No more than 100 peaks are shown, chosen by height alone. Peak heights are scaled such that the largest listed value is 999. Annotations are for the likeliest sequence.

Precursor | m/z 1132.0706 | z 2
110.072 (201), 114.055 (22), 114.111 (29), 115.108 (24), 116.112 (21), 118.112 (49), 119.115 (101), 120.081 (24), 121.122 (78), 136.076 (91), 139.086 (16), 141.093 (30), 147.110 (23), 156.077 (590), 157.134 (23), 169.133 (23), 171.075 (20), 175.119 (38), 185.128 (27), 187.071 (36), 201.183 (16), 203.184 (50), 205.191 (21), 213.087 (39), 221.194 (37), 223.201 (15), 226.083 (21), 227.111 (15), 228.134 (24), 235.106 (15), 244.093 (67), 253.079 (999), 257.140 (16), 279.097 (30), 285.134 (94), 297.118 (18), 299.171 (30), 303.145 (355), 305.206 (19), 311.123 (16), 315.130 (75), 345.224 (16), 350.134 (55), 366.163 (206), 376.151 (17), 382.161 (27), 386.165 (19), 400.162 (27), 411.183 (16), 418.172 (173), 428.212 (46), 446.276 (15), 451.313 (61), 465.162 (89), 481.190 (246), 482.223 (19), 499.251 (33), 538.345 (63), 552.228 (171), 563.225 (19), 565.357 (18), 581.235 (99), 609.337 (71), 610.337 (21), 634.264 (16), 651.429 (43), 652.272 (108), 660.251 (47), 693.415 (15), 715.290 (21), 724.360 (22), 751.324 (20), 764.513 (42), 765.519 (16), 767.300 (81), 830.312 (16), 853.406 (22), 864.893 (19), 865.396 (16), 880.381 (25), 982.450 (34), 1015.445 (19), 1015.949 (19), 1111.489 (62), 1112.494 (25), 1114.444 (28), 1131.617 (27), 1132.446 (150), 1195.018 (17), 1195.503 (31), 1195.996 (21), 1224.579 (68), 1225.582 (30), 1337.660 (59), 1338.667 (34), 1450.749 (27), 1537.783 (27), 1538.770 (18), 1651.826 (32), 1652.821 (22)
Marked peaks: 114.111 reporter, 115.108 reporter, 116.112 reporter, 118.112 reporter, 119.115 reporter, 121.122 reporter, 136.076 imm. Y, 157.134 a2, 175.119 y1, 185.128 b2, 299.171 b3, 345.224 y3, 411.183 b4-NH3, 428.212 b4, 446.276 y4, 482.223 b5-NH3, 499.251 b5, 609.337 y5, 610.337 y5 M+1, 724.360 y6, 853.406 y7, 982.450 y8, 1111.489 y9, 1112.494 y9 M+1, 1224.579 y10, 1225.582 y10 M+1, 1337.660 y11, 1338.667 y11 M+1, 1450.749 y12, 1537.783 y13, 1651.826 y14, 1652.821 y14 M+1
Best candidate: AINEALNSLLIEEEDYTGLR 90%
Modifications: none; Precursor mass error: -5.0 ppm; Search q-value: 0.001

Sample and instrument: The sample material stems from Penaeus vannamei. The sample: material: hepatopancreas; treatment: white spot syndrome virus infection; time: 12 h post infection. Proteolytic enzyme: trypsin. The instrument in this experiment was Q Exactive HF.